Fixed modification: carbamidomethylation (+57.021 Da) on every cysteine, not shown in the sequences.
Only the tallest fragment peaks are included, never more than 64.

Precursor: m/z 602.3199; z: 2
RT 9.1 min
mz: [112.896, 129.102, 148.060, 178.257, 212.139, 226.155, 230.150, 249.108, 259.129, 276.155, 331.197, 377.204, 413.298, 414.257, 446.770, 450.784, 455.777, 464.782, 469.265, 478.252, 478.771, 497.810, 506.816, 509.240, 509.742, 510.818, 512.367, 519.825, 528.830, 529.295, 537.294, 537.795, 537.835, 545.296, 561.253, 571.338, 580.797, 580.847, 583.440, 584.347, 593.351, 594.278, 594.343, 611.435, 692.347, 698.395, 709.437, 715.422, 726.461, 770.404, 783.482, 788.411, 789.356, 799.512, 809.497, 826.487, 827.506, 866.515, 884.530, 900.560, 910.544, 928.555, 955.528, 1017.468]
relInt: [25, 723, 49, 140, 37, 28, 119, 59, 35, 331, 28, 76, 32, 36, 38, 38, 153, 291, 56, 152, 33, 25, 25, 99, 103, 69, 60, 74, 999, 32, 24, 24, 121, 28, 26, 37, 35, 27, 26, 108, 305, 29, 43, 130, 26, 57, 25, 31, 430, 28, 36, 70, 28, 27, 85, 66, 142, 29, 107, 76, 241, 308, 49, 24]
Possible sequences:
1. VIRSQGGKETE | probable
Molecular formula: C49H86N16O19
Calculated monoisotopic mass: 1202.6255 Da
Mass error: -0.2 ppm
Matched intensity: 7%
Cleavages seen: 5 of 10
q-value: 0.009
Protein: RRP12-like protein (RRP12, Q5JTH9)
Residues the ladder does not order: V1-Q5
Explained peaks:
mz,ion
148.060,y1
249.108,y2
469.265,b9-H2O^2+
584.347,b5
698.395,b7
826.487,b8
955.528,b9

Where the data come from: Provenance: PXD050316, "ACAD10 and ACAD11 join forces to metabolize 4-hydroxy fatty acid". This sample is of Homo sapiens origin. Conditions of this sample: material: cell lysate affinity pull-down; extract: anti-HA pull-down. Protease used: Glu-C. Instrument: Orbitrap Fusion Lumos, HCD.